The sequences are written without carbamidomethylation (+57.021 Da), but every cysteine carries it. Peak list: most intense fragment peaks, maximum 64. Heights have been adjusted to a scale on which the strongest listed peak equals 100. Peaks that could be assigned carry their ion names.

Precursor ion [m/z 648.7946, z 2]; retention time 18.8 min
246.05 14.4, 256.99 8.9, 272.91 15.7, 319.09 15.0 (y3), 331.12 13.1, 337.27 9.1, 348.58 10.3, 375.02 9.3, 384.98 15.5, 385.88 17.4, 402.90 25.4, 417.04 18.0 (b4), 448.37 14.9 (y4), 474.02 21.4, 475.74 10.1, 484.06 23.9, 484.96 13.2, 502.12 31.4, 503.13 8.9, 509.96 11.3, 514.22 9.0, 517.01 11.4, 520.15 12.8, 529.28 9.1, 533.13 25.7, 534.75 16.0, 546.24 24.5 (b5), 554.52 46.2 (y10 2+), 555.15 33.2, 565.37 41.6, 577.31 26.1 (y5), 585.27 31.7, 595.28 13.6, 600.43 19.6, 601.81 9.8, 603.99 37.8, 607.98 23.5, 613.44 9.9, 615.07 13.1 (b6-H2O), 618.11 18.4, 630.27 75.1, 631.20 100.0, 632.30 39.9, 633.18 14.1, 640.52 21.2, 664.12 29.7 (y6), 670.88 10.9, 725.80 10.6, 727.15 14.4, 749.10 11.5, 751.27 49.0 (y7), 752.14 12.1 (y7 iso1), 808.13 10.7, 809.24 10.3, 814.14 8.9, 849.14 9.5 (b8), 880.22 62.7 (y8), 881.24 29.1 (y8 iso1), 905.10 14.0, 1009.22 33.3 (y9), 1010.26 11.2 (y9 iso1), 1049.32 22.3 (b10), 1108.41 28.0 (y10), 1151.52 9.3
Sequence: STVEESSEEATK
Confidence in the match: secure
Modified residues: none
Monoisotopic mass: 1295.5729 Da
Precursor error: +1.4 ppm
Intensity explained: 32%
Cleavages seen: 9 of 11
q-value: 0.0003
Stretches of unproven order: S1-T2, T11-K12

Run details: Protein digestion was performed with trypsin. These are CID spectra. The fragment scans are low resolution (about ±0.5 m/z).